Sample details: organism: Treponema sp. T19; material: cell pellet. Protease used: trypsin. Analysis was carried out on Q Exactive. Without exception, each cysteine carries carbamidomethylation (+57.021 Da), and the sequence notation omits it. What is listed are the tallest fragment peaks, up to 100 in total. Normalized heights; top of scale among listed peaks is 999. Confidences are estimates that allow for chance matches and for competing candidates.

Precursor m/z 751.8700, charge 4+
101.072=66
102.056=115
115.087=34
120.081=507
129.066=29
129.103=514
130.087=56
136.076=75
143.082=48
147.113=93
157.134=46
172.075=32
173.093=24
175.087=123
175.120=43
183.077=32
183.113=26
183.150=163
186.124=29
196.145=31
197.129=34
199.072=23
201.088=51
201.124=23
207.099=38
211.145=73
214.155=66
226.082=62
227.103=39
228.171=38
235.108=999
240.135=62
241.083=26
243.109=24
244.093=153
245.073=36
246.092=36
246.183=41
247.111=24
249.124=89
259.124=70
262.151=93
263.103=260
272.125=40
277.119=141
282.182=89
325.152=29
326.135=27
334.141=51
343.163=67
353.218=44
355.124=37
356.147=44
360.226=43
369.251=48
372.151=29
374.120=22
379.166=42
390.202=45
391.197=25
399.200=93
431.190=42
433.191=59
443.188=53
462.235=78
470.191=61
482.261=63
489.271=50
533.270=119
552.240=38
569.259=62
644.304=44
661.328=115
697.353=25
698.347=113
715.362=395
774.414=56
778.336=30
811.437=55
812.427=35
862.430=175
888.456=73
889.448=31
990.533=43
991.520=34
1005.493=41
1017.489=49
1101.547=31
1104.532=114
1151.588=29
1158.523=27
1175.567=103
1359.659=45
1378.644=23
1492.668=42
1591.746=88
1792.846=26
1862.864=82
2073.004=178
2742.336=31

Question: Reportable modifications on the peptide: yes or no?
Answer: No, none.

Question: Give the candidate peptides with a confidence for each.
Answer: DFAQNEVKPIAAEVDEEEKFPEENVK 99%

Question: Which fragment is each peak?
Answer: imm(Q) (101.072) | imm(E) (102.056) | internal AA-CO (115.087) | imm(F) (120.081) | y1-H2O (129.103) | y1-NH3 (130.087) | internal AA (143.082) | y1 (147.113) | internal AE-CO (173.093) | internal AE-H2O (183.077) | internal PI-CO (183.150) | internal AE (201.088) | internal PI (211.145) | internal NE-H2O (226.082) | internal PE (227.103) | y2-H2O (228.171) | a2 (235.108) | internal QN (243.109) | internal NE (244.093) | y2 (246.183) | b2 (263.103) | internal AAE (272.125) | internal PIA (282.182) | internal NEV-H2O (325.152) | b3 (334.141) | internal NEV (343.163) | internal PIAA (353.218) | internal PEE (356.147) | y3 (360.226) | internal QNE (372.151) | internal DEE (374.120) | internal AQNE (443.188) | internal PEEN (470.191) | internal PIAAE (482.261) | y4 (489.271) | internal PEENV (569.259) | y6-H2O (697.353) | y6-NH3 (698.347) | y6 (715.362) | y7 (862.430) | y8 (990.533) | y9-H2O (1101.547) | y11-H2O (1359.659) | y12 (1492.668) | y13 (1591.746) | y16 (1862.864) | y18 (2073.004) | y24 (2742.336)

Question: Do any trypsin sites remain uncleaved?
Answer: It contains 1, located after K19.

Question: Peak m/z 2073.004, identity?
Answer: The ion y18 gives the peak at m/z 2073.004; it corresponds to the last 18 residues (PIAAEVDEEEKFPEENVK), charge 1+.

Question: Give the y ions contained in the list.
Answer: y1, y2, y3, y4, y6, y7, y8, y12, y13, y16, y18 and y24.

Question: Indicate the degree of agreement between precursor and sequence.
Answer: The calculated value is m/z 751.8660, and the resulting error is +5.3 ppm.